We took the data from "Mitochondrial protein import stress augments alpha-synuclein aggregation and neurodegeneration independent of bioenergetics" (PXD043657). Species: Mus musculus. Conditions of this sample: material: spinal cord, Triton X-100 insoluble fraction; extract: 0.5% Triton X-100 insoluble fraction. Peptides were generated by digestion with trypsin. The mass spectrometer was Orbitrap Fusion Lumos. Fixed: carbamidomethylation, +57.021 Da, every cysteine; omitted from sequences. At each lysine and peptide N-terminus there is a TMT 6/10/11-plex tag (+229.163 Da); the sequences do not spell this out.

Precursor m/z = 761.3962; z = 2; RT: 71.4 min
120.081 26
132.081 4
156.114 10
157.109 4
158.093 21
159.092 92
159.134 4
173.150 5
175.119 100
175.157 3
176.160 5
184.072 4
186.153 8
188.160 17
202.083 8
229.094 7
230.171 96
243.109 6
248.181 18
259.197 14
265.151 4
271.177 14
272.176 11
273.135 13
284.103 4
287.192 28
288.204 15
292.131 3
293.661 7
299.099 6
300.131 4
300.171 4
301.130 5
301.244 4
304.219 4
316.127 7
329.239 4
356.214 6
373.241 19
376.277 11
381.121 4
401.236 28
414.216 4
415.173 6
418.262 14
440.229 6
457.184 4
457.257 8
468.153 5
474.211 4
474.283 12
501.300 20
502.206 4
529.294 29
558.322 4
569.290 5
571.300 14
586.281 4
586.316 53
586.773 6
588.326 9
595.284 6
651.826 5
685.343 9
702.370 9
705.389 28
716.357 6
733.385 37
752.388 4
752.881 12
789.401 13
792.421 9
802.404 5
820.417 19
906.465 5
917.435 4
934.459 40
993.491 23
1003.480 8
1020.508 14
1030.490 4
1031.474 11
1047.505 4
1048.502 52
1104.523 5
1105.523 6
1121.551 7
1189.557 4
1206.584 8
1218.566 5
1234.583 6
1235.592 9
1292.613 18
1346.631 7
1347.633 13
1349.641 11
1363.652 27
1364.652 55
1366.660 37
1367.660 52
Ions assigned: y1 +R = 175.12; y2 +L = 288.20; y3 +W = 474.28; y4 +N = 588.33; y5 +N = 702.37; y6 +S = 789.40; y8 +GF = 993.49; y9 +Q = 1121.55; y10 +N = 1235.59; b1 +G = 287.19; b2 +N = 401.24; b3 +Q = 529.29; b4 +G = 586.32; b5 +F = 733.39; b6 +S = 820.42; b7 +N = 934.46; b8 +N = 1048.50; b9 +W = 1234.58; y1-H2O = 157.11; y1-NH3 = 158.09; y2-NH3 = 271.18; y3-NH3 = 457.26; y4-NH3 = 571.30; y5-NH3 = 685.34; y9-NH3 = 1104.52; y10-NH3 = 1218.57; b4-NH3 = 569.29; b5-NH3 = 716.36; b6-H2O = 802.40; b7-NH3 = 917.44; b8-H2O = 1030.49; b8-NH3 = 1031.47; a1 = 259.20; a2 = 373.24; a3 = 501.30; a4 = 558.32; a5 = 705.39; a6 = 792.42; a7 = 906.47; a8 = 1020.51; a9 = 1206.58; p-H2O++ = 752.39; p-NH3++ = 752.88; int(SN-H2O) = 184.07; int(SN) = 202.08; int(NN) = 229.09; int(NQ) = 243.11; int(WL-CO) = 272.18; int(NW-CO) = 273.14; int(GFS) = 292.13; int(NQG) = 300.13; int(WL) = 300.17; int(NW) = 301.13; int(SNN) = 316.13; int(NWL) = 414.22; int(NNW) = 415.17; int(SNNW) = 502.21; imm(F) = 120.08; imm(W) = 159.09; cleaved tag = 230.17; y9-NH3 13C = 1105.52
Ranking:
1) GNQGFSNNWLR, probability 99%
Modifications: only the fixed ones
Formula: C64[13C]4H101N20[15N]O19
Calculated monoisotopic mass: 1520.7687 Da
Share of listed intensity explained: 71%
Protein: Cartilage acidic protein 1 (Crtac1, Q8R555)
Measured neutral mass: 1520.778 Da
Order taken from the database: none